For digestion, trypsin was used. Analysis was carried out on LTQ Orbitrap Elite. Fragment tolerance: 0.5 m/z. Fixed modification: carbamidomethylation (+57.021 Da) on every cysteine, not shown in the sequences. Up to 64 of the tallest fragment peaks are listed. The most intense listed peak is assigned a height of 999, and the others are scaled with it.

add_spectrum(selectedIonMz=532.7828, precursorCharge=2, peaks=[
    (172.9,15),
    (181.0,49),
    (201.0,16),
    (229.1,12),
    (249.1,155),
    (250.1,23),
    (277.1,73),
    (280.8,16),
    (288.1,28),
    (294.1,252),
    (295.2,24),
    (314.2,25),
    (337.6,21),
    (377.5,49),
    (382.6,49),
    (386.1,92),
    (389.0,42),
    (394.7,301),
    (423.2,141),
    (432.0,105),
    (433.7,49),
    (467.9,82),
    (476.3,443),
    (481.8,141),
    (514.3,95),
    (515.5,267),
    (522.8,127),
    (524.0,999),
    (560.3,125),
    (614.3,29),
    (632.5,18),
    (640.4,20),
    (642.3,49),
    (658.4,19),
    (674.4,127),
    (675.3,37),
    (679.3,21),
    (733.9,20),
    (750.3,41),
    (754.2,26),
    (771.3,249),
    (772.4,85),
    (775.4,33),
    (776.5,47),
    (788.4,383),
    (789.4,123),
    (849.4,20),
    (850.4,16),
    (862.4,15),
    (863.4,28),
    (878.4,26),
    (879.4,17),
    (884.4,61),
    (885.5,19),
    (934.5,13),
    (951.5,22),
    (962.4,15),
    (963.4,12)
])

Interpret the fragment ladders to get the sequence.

The 2+ precursor at m/z 532.7828 corresponds to a neutral mass of 1063.551 Da.

y fragments, read from the C-terminus, starting with one water and one proton (19.018):
y 181.0: +162.0 = a stretch that the mass alone does not identify
y 294.1: +113.1 = L/I
y 423.2: +129.1 = E
y 560.3: +137.1 = H
y 674.4: +114.1 = N
y 788.4: +114.0 = N
y 951.5: +163.1 = Y
Interval from the last y ion to the full peptide (MH+): 113.1 = L/I

b ions read from the N-terminal end; the starting point is a proton (1.007):
b2 277.1: +276.1 = a gap consistent with E + F, or E + M(+15.99), or L/I + Y
b 642.3: +365.2 = a stretch that the mass alone does not identify
b 771.3: +129.0 = E
b 884.4: +113.1 = L/I
What is left from the last b ion to MH+ less water: 162.1 = a stretch that the mass alone does not identify

Result: LYNNHEL<162.0>, incomplete where a mass is shown. L = Leu or Ile.

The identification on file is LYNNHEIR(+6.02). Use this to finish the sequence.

162.0 Da is R(+6.02), whose residues add up to 162.121.
The peptide's calculated mass is 1063.551 Da.

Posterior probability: 0.99
Interpreted peaks:
- y1, 181.0
- y2, 294.1
- y3, 423.2
- y4, 560.3
- y5, 674.4
- y5^2, 337.6
- y6, 788.4
- y6^2, 394.7
- y7, 951.5
- y7^2, 476.3
- b2, 277.1
- b5, 642.3
- b6, 771.3
- b7, 884.4
- b6-17, 754.2
- a2, 249.1
- a5, 614.3
- p-18^2, 524.0
- y5+i, 675.3
- b6+i, 772.4
- y6+i, 789.4
- b7+i, 885.5